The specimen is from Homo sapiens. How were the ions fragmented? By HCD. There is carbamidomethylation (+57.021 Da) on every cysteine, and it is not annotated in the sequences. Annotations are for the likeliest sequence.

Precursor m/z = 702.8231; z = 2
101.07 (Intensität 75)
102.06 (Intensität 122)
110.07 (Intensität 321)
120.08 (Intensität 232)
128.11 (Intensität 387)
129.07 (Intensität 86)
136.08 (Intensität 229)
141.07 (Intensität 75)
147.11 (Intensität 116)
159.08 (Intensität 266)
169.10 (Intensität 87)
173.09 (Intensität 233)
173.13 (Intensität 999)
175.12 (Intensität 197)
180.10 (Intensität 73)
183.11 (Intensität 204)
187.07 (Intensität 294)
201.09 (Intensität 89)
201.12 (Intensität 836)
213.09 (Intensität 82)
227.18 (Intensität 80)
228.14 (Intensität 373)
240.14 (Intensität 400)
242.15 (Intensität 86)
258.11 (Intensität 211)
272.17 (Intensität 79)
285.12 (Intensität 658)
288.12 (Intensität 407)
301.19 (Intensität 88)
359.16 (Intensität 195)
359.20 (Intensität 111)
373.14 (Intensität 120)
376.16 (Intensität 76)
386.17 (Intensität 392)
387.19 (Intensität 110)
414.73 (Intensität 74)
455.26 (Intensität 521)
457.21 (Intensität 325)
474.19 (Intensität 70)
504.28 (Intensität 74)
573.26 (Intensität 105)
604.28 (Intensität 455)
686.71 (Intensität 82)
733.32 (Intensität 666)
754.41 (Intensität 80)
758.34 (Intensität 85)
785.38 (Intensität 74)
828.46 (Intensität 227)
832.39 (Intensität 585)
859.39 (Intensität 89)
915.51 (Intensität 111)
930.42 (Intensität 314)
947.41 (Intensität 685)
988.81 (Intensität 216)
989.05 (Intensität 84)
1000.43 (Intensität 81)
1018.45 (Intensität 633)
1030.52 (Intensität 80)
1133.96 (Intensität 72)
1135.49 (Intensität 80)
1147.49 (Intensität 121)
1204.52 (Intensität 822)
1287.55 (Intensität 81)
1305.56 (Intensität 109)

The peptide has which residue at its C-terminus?
That is glutamate (E).

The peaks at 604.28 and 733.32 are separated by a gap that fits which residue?
The residue matching the gap of 129.04 is glutamate (E), residue mass 129.04.

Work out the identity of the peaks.
y2 +HE 285.12; y3 +T 386.17; y4 +A 457.21; y5 +F 604.28; y6 +E 733.32; y7 +V 832.39; y8 +D 947.41; y9 +A 1018.45; y10 +E 1147.49; y11 +G 1204.52; y12 +T 1305.56; b2 +VT 201.12; b4 +GE 387.19; b6 +AD 573.26; y9-H2O 1000.43; y12-H2O 1287.55; b2-H2O 183.11; b3-H2O 240.14; b9-H2O 930.42; a2 173.13; TG-H2O internal 141.07; TG internal 159.08; AT internal 173.09; GE internal 187.07; EA internal 201.09; GEA internal 258.11; TGE internal 288.12; TGEA internal 359.16; GEAD internal 373.14; immonium E 102.06; immonium H 110.07; immonium F 120.08

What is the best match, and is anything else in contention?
{"VTGEADVEFATHE": "99%"}

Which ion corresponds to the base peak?
The peak at m/z 173.13 is a2: the first 2 residues (VT), charge 1+, minus CO.

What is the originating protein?
Heterogeneous nuclear ribonucleoprotein H (HNRNPH1, P31943), residues 327 to 339; it is shared, with other genes numbering 2.